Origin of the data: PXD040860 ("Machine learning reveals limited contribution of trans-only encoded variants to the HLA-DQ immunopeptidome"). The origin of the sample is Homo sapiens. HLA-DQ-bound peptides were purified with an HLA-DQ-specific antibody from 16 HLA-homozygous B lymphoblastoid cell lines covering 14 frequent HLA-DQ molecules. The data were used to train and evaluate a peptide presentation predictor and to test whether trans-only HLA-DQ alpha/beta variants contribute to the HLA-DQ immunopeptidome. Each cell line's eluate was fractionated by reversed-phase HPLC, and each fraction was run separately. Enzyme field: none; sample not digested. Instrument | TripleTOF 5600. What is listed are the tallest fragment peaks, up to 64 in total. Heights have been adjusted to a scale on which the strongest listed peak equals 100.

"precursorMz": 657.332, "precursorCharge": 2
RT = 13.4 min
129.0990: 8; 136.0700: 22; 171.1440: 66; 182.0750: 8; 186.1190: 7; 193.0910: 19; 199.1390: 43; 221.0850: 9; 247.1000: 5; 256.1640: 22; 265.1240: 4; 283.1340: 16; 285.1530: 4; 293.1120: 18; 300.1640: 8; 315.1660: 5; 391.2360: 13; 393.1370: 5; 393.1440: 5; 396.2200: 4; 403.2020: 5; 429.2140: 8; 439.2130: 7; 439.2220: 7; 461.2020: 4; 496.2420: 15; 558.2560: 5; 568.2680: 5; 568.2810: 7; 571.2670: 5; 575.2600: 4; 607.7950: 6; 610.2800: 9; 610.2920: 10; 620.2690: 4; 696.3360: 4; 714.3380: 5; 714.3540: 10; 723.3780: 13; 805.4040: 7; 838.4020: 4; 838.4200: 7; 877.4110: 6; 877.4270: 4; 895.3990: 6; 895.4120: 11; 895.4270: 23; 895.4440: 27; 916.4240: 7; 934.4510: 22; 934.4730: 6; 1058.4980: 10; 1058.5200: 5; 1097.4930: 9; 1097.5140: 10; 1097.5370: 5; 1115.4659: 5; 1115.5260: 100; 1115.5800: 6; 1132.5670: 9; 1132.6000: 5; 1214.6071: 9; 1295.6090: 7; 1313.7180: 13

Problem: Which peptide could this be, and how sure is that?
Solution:
1. VVGYGDLNGKEY [0.99]

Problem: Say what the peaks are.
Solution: 171.14 is a2; 182.08 is y1; 199.14 is b2; 256.16 is b3; 285.15 is LNG internal; 293.11 is y2-H2O; 300.16 is NGK internal; 315.17 is GKE internal; 393.14 is GYGD internal; 429.21 is NGKE internal; 439.21 is y8-H2O++; 439.22 is y3; 496.24 is y4; 558.26 is y10++; 607.80 is y11++; 610.28 is y5; 723.38 is y6; 838.40 is y7; 877.41 is y8-H2O; 895.41 is y8; 1058.50 is y9; 1097.49 is y10-H2O; 1115.53 is y10; 1132.57 is b11; 1214.61 is y11